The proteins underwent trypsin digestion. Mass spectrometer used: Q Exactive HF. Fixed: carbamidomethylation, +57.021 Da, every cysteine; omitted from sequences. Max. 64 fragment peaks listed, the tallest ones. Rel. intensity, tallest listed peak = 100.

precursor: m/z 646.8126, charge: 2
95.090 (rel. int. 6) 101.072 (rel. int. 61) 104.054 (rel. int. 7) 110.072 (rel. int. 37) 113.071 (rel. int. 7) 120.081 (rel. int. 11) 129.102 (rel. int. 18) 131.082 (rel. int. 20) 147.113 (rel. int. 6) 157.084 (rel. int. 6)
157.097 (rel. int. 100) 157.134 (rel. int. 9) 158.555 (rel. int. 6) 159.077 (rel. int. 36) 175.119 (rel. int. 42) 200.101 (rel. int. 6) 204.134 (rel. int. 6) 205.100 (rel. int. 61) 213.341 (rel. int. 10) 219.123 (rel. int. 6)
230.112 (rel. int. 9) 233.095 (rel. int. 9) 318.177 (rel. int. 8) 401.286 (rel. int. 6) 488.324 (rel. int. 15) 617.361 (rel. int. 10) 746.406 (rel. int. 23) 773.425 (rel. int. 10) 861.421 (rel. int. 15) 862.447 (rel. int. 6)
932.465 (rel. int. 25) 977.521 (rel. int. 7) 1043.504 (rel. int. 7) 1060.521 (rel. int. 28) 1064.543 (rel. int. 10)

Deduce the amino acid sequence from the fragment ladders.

Precursor neutral mass is 1291.611 Da (m/z 646.8126, charge state 2+).

Series: y; read from: C-terminus; start: water plus a proton (19.018):
y1 175.119: +156.101 = R
y3 401.286: +226.167 = possibly L/I + L/I
y4 488.324: +87.038 = S
y5 617.361: +129.037 = E
y6 746.406: +129.045 = E
y7 861.421: +115.015 = D
y8 932.465: +71.044 = A
y9 1060.521: +128.056 = Q
Subtracting the last y ion from MH+: 232.10 = a gap that fits M + T (order open)

Partial sequence: (232.10 Da)QADEES(226.167 Da)R.

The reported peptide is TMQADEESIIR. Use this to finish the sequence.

- TM: calculated 232.088, observed 232.10
- II: calculated 226.168, observed 226.167
Whole peptide: calculated 1291.608 Da, measured 1291.611.

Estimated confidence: 0.99
Fragment matches: y1 = 175.119 | y3 = 401.286 | y4 = 488.324 | y5 = 617.361 | y6 = 746.406 | y7 = 861.421 | y8 = 932.465 | y9 = 1060.521 | b2 = 233.095 | y9-NH3 = 1043.504 | a2 = 205.100 | Imm-Q = 101.072 | Imm-M = 104.054
Probable co-eluting peptide: SAASGFQALQSAR/2 at m/z 647.33, with b2 = 159.077 | b3 = 230.112 | y7 = 773.425 | y9 = 977.521 | y10 = 1064.543